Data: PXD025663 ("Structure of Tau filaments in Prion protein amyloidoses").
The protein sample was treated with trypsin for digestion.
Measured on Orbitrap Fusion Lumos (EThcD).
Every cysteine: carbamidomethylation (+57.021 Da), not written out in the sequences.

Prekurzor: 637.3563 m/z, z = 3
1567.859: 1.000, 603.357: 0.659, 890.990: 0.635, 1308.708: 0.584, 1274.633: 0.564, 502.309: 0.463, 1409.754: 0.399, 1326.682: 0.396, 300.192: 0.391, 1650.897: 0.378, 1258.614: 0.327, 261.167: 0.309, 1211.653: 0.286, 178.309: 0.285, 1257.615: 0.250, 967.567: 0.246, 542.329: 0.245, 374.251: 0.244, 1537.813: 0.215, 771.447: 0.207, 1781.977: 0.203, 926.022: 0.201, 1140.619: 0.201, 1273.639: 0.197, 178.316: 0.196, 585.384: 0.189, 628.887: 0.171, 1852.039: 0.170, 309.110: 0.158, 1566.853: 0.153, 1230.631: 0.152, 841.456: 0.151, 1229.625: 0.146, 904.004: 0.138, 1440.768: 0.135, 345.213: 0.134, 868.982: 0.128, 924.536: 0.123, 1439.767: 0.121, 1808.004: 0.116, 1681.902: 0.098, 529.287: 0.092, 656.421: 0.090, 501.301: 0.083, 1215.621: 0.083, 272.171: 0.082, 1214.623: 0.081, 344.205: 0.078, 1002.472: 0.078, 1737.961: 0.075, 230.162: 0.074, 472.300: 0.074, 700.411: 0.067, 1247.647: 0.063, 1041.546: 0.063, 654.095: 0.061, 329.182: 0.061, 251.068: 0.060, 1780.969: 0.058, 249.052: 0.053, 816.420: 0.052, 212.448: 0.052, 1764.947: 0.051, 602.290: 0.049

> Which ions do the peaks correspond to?
- y9 2+, 529.287
- z2 +VK, 230.162
- z3 +N, 344.205
- z4 +K, 472.300
- z5 +L, 585.384
- z6 +D, 700.411
- z9 +PM[Oxidation]P, 1041.546
- z10 +V, 1140.619
- z12 +AP, 1308.708
- z13 +T, 1409.754
- z14 +Q, 1537.813
- z15 +L, 1650.897
- z16 2+ +R, 904.004
- c2 +SR, 261.167
- c3 +L, 374.251
- c4 +Q, 502.309
- c5 +T, 603.357
- c7 +AP, 771.447
- c9 +VP, 967.567
- c11 +M[Oxidation]P, 1211.653
- c12 +D, 1326.682
- c13 +L, 1439.767
- c14 +K, 1567.859
- c15 +N, 1681.902
- c15 2+, 841.456
- c16 +V, 1780.969
- c16 2+, 890.990
- z3+H, 345.213
- z16+H, 1808.004
- c4-H, 501.301
- c14-H, 1566.853
- c13 13C, 1440.768

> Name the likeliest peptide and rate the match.
SRLQTAPVPM[Oxidation]PDLKNVK, 0.99

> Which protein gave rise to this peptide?
Microtubule-associated protein tau (MAPT, P10636), residues 558 to 574.

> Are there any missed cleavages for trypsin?
The sequence shows 2: after R2 and K14.

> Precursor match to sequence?
m/z (calc) = 637.3558; error = +0.8 ppm.

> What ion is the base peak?
m/z 1567.859 is assigned as c14, that is, the first 14 residues (SRLQTAPVPMPDLK), charge 1+.